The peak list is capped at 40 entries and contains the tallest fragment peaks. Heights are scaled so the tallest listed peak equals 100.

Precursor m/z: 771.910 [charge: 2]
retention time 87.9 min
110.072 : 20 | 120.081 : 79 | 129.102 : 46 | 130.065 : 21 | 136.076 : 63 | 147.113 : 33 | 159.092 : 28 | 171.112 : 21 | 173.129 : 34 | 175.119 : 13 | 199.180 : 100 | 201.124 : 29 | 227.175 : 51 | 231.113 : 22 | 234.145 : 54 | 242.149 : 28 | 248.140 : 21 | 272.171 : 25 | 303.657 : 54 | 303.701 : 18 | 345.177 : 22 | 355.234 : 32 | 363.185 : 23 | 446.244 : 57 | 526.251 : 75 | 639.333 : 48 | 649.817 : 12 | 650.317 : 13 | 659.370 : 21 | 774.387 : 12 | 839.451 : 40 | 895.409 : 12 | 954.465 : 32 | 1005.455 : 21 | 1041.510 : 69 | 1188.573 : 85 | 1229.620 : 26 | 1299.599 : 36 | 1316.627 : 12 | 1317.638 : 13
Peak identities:
* 199.180 = a2
* 1188.573 = y10
* 120.081 = Imm-F
* 526.251 = y4
* 1041.510 = y9
* 136.076 = Imm-Y
* 234.145 = y2
* 227.175 = b2
* 639.333 = y5
* 129.102 = y1-H2O
* 839.451 = y7
* 1299.599 = y11-NH3
* 173.129 = SL-CO internal
* 147.113 = y1
* 355.234 = b3
* 201.124 = SL internal
* 242.149 = LQ internal
* 363.185 = y3
* 345.177 = y3-H2O
* 1317.638 = y11 13C
* 650.317 = y11-H2O²⁺ 13C
* 649.817 = y11-H2O²⁺
* 1316.627 = y11
Candidates, best first:
1. ILQFSDSLLYESK: strong, 90%
Theoretical neutral mass: 1541.7977 Da
Explained intensity: 70%
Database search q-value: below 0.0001
Source protein: 3'-5' exonuclease DinG (dinG, A0AAX1K382)
Protein positions: 203-215
Taxon: Streptococcus mutans
Observed mass: 1541.805 Da

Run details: The analysed material came from Streptococcus mutans serotype C. Experimental condition: material: cytoplasmic membrane; medium: Terleckyj defined medium; genotype: wild type. The peptides result from digestion with trypsin. MS instrument: Q Exactive HF.